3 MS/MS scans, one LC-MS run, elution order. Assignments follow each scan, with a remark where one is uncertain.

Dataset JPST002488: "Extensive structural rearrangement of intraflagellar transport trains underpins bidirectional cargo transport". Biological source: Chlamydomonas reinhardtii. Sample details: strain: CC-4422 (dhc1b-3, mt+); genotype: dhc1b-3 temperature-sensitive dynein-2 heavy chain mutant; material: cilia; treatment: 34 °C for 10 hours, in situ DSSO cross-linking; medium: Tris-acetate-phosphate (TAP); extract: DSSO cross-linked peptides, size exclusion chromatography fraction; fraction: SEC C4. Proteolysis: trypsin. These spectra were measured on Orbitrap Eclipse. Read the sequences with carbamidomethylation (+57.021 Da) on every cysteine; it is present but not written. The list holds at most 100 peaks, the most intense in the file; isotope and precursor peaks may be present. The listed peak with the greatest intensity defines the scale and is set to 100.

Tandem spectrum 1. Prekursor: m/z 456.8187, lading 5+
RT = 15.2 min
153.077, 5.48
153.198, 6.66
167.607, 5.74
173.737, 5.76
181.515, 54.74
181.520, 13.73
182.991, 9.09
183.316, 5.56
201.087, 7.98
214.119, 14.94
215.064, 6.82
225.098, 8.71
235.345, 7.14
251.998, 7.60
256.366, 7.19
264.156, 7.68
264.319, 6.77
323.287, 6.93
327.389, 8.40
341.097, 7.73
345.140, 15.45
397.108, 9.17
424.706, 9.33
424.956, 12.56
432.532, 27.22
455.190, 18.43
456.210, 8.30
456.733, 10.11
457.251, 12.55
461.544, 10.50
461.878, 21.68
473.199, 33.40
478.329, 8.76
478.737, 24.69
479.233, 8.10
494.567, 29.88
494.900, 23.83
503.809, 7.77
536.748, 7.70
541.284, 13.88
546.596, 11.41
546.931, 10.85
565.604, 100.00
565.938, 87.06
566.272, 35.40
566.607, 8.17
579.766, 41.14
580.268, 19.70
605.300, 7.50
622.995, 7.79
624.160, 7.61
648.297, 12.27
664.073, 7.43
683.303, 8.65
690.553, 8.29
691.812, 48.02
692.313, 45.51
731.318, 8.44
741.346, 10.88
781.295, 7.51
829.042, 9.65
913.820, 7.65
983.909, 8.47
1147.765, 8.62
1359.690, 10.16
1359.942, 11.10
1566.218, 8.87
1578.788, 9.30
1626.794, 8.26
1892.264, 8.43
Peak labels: 541.284 y(5), 478.737 y(9)++, 579.766 y(11)++ +SD, 648.297 y(12)++ +H, 432.532 y(12)+++, 691.812 y(13)++ +S, 461.544 y(13)+++, 741.346 y(14)++ +V, 494.567 y(14)+++, 546.596 y(16)+++ +GV, 565.604 y(17)+++ +G, 473.199 b(5), 605.300 b(13)++, 455.190 b(5)-H2O, 683.303 b(8)-NH3, 201.087 EA internal, 214.119 GGV internal, 225.098 SH internal, 345.140 SGEA internal, 494.900 y(14)+++ M+1, 546.931 y(16)+++ M+1, 565.938 y(17)+++ M+1, 566.272 y(17)+++ M+2, 566.607 y(17)+++ M+3, 580.268 y(11)++ M+1, 692.313 y(13)++ M+1
Ranking:
1. QSGEAIGGVVSHSDGSRDHATGR (high)
Modified residues: none
Formula: C90H146N34O36
Observed mass: 2279.057 Da

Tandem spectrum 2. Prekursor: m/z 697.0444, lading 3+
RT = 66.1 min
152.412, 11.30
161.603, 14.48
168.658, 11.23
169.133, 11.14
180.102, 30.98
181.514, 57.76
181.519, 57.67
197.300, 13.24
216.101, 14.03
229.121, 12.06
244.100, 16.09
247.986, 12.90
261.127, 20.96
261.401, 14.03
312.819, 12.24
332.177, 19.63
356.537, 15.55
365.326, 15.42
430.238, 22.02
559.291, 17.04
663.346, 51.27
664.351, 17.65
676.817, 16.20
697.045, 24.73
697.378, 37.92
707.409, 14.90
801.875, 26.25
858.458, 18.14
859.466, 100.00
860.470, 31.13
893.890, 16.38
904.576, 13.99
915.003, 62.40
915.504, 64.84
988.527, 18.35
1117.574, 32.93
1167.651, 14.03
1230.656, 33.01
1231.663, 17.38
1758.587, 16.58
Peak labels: 663.346 y(5), 332.177 y(5)++, 859.466 y(7) +PV, 430.238 y(7)++, 858.458 y(14)++, 915.003 y(15)++ +L, 261.127 b(2) +IM[+15.9949], 988.527 b(8), 1117.574 b(9) +E, 559.291 b(9)++, 1230.656 b(10) +I, 697.045 precursor+++, 664.351 y(5) M+1, 697.378 precursor+++ M+1, 860.470 y(7) M+1, 915.504 y(15)++ M+1, 1231.663 b(10) M+1
Ranking:
1. IM[+15.9949]LMIVRDEIPVPYEVR (high)
Modified residues: oxidation on M2
Formula: C94H157N23O26S2
Observed mass: 2088.111 Da

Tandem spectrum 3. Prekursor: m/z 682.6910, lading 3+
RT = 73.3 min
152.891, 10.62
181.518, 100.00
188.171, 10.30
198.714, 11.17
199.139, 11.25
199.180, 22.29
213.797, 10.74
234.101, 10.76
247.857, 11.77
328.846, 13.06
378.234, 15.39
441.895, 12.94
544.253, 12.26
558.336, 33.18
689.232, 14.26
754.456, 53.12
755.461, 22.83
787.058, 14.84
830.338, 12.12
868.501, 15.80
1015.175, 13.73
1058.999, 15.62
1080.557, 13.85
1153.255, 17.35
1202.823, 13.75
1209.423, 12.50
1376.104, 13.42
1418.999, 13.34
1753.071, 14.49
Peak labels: 558.336 y(5), 754.456 y(7) +PV, 868.501 y(8) +N, 199.180 a(2), 755.461 y(7) M+1
Ranking:
1. LIWSNCQLYNPVGNLVR (low)
Observed mass: 2045.051 Da